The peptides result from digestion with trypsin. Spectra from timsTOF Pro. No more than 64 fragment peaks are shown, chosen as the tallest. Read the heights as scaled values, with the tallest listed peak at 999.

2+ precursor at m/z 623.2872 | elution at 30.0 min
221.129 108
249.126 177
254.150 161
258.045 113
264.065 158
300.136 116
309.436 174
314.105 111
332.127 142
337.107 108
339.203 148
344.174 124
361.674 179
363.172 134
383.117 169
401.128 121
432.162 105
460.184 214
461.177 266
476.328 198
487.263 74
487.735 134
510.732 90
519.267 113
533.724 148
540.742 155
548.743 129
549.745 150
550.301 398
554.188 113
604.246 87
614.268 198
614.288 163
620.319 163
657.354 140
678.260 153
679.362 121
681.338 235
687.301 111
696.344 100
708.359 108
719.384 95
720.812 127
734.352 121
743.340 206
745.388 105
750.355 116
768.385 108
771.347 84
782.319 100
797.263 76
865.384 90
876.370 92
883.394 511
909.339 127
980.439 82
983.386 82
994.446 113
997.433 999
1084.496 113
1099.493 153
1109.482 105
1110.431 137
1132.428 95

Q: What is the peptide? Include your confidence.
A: FTNDSMEFVR (fairly high, 90%)

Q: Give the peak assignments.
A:
ion	m/z
y8+	997.433
y7+	883.394
y4+	550.301
y5+	681.338
b4-H2O+	460.184
p-H2O++	614.268
b2+	249.126
y9-H2O++	540.742
b6-H2O+	678.260
y9++	549.745
b3+	363.172
y6-H2O+	750.355
a2+	221.129
y6+	768.385
y7-H2O+	865.384

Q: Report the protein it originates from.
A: aspartate transaminase (BruAb1_0922, Q57DJ8), residues 326 to 335.

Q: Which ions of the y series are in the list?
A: y4, y5, y6, y7, y8 and y9.

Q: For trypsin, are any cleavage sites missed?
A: No missed cleavages.